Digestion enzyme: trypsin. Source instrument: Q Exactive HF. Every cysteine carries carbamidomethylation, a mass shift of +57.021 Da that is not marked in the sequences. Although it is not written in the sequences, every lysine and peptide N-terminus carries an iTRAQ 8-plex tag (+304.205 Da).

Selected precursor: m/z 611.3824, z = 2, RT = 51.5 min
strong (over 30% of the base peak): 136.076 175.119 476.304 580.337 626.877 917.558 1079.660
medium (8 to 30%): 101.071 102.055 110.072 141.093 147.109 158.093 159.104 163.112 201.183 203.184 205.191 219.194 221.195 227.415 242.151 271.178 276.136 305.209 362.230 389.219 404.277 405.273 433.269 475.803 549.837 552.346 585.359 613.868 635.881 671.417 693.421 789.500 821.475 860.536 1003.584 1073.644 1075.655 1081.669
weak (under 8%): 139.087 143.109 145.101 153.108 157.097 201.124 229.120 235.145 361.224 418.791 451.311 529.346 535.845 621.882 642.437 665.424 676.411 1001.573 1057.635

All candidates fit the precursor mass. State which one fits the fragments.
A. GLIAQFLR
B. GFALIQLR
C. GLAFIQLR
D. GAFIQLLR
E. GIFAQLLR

D; GAFIQLLR. Tally of matched b and y ions: 3 for A, 7 for B, 6 for C, 10 for D and 6 for E.

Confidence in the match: 99%
Annotation: 101.071 -> Q immonium, 158.093 -> y1-NH3, 175.119 -> y1, 271.178 -> y2-NH3, 362.230 -> b1, 389.219 -> int. FIQ, 405.273 -> a2, 433.269 -> b2, 529.346 -> y4, 552.346 -> a3, 580.337 -> b3, 642.437 -> y5, 665.424 -> a4, 693.421 -> b4, 789.500 -> y6, 821.475 -> b5, 860.536 -> y7